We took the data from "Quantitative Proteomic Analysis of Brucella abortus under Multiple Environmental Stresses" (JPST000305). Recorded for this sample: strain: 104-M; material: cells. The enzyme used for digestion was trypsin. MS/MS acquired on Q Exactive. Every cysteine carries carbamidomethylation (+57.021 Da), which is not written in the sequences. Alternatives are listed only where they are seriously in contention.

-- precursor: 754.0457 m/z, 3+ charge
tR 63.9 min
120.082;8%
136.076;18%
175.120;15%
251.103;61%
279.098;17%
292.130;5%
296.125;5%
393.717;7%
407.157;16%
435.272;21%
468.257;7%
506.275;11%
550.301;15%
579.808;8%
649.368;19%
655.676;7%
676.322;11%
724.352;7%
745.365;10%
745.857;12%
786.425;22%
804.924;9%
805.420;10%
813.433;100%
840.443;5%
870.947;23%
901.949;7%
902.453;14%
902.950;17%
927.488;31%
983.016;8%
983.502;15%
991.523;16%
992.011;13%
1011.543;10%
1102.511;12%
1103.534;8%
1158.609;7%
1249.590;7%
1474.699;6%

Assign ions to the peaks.
175.120 is y1 | 435.272 is y3 | 550.301 is y4 | 649.368 is y5 | 786.425 is y6 | 393.717 is y6++ | 1011.543 is y8 | 506.275 is y8++ | 1158.609 is y9 | 579.808 is y9++ | 813.433 is y13++ | 870.947 is y14++ | 927.488 is y15++ | 991.523 is y16++ | 279.098 is b2 | 407.157 is b3 | 1102.511 is b9 | 1249.590 is b10 | 1474.699 is b12 | 804.924 is y13-NH3++ | 251.103 is a2 | 292.130 is internal YQ | 468.257 is internal DPVR | 120.082 is F immonium | 136.076 is Y immonium | 805.420 is y13-NH3++ M+1

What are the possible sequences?
1) DYQLDPVRDFPQHVDFLR: 99%

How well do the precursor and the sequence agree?
The calculated m/z comes out at 754.0430, for an error of +3.5 ppm.

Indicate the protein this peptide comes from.
Large ribosomal subunit protein bL25 (rplY, Q57BY2), residues 79 to 96.